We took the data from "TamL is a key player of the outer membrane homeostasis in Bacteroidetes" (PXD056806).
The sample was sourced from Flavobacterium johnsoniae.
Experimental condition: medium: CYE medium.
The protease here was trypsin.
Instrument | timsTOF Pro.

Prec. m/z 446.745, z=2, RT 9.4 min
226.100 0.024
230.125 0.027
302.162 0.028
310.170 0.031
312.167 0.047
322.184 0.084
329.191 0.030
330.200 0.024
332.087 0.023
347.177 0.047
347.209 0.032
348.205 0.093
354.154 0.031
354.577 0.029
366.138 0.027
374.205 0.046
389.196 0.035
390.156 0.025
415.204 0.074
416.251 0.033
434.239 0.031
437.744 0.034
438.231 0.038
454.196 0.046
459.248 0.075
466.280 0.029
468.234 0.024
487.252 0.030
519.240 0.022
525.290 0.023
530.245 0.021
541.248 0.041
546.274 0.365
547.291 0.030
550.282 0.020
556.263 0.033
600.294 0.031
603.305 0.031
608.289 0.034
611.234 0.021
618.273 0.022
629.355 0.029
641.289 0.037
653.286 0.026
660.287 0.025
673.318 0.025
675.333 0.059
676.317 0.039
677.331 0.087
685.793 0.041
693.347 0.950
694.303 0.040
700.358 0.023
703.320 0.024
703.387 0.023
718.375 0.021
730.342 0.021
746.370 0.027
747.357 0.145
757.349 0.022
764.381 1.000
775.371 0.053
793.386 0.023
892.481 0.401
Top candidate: KAFSHFR - 0.99
Modified residues: none
Matched intensity: 68%
Cleavages seen: 6 of 6
From protein: Small ribosomal subunit protein uS7 (rpsG, A5FMY4)
Location: 151-157
What each peak is: y2 322.184, y5++ 347.177, b3 347.209, b4 434.239, precursor-H2O++ 437.744, precursor-NH3++ 438.231, y3 459.248, y4 546.274, y5-H2O 675.333, y5-NH3 676.317, y5 693.347, b6-H2O 700.358, b6 718.375, y6-H2O 746.370, y6-NH3 747.357, y6 764.381, precursor 892.481